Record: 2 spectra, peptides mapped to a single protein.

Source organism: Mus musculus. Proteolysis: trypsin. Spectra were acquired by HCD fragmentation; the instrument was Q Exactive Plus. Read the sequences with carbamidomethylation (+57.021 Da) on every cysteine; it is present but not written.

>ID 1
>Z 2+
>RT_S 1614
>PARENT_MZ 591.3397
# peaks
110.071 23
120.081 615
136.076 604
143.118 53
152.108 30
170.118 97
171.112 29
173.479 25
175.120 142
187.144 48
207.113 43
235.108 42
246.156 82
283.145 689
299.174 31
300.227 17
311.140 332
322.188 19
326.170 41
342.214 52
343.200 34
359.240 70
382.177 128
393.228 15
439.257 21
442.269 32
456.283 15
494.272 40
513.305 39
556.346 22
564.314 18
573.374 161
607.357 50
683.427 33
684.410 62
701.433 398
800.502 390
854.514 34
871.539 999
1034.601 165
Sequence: FYAVQK[hydroxyisobutyryl]LAR
Match probability: 90%
Fragment annotation:
175.120 y1
246.156 y2
359.240 y3
573.374 y4
701.433 y5
800.502 y6
871.539 y7
1034.601 y8
311.140 b2
382.177 b3
342.214 y3-17
556.346 y4-17
684.410 y5-17
854.514 y7-17
283.145 a2
143.118 internal-AV-28
171.112 internal-AV
207.113 internal-YA-28
235.108 internal-YA
299.174 internal-AVQ
343.200 internal-QK[hydroxyisobutyryl]
442.269 internal-VQK[hydroxyisobutyryl]
456.283 internal-QK[hydroxyisobutyryl]L
513.305 internal-AVQK[hydroxyisobutyryl]
120.081 imm F
136.076 imm Y

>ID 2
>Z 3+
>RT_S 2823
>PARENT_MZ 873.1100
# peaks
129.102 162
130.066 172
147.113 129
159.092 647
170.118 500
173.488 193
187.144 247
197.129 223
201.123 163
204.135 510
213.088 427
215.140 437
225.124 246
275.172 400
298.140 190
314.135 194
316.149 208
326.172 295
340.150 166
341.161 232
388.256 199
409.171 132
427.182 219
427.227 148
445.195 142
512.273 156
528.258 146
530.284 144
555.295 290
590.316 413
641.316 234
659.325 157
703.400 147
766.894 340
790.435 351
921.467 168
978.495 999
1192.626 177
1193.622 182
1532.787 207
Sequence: ELDSITPDITPGWK[hydroxyisobutyryl]GMSISDLAGK
Match probability: 90%
Fragment annotation:
147.113 y1
204.135 y2
275.172 y3
388.256 y4
590.316 y6
703.400 y7
790.435 y8
921.467 y9
978.495 y10
1192.626 y11
1532.787 y14
766.894 y14(2+)
445.195 b4
659.325 b6
129.102 y1-18
225.124 b2-18
340.150 b3-18
427.182 b4-18
641.316 b6-18
215.140 a2
201.123 internal-SI
213.088 internal-PD
298.140 internal-LDS-18
314.135 internal-TPD
316.149 internal-LDS
326.172 internal-PDI
341.161 internal-PGW
555.295 internal-PGWK[hydroxyisobutyryl]
159.092 imm W
1193.622 y11 M+1

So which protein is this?
MICOS complex subunit Mic60 (Immt, Q8CAQ8).

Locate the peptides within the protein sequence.
ELDSITPDITPGWKGMSISDLAGK (371-394), FYAVQKLAR (634-642).

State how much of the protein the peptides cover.
Coverage = 33/757 residues = 4%.